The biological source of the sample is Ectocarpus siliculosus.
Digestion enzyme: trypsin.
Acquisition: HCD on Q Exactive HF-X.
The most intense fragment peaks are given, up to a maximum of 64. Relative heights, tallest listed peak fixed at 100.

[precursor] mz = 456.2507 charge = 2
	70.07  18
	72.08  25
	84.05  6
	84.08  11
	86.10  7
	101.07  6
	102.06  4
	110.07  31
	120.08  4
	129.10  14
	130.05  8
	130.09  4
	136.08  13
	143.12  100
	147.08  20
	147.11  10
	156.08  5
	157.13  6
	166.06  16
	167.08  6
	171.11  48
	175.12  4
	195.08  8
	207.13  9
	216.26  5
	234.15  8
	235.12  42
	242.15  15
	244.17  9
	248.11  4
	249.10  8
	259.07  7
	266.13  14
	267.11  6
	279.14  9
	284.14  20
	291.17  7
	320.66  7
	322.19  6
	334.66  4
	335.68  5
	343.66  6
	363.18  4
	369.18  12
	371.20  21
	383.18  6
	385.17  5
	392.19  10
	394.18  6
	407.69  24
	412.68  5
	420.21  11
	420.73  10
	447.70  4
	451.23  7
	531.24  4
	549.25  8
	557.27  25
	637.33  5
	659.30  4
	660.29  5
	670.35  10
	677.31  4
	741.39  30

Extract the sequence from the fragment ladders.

The precursor appears at m/z 456.2507 with charge 2+; its neutral mass is 910.487 Da.

Series: y; read from: C-terminus; start: water plus a proton (19.018):
y1 147.11: +128.09 = K
y2 234.15: +87.04 = S
y3 291.17: +57.02 = G
y4 420.21: +129.04 = E
y5 557.27: +137.06 = H
y6 670.35: +113.08 = L/I
y7 741.39: +71.04 = A
Gap between the last y ion and the whole peptide (MH+): 170.10 = perhaps A + V, or G + L/I (order unknown)

Start at 1.007 (a proton) and follow the b series from the N-terminus:
b2 171.11: +170.10 = perhaps A + V, or G + L/I (order unknown)
b3 242.15: +71.04 = A

So far the sequence reads (170.10 Da)ALHEGSK, with masses in place of the unread parts. Mass does not tell L from I, so L stands for either.

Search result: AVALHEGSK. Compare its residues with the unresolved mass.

170.10 = AV (calculated 170.106)
Total: 910.487 Da calculated, 910.487 Da from the precursor.

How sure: 0.99
Assigned peaks: {"V immonium": 72.08, "E-H2O immonium": 84.05, "K-NH3 immonium": 84.08, "L/I immonium": 86.10, "E immonium": 102.06, "H immonium": 110.07, "y(1)-H2O": 129.10, "y(1)-NH3": 130.09, "a(2)": 143.12, "y(1)": 147.11, "b(2)": 171.11, "y(2)": 234.15, "b(3)": 242.15, "int(HE-H2O)": 249.10, "int(HE)": 267.11, "y(5)++": 279.14, "y(3)": 291.17, "int(ALH)": 322.19, "y(6)++": 335.68, "y(7)++": 371.20, "y(4)": 420.21, "y(8)++": 420.73, "int(ALHE)": 451.23, "y(5)": 557.27, "y(6)": 670.35, "y(7)": 741.39}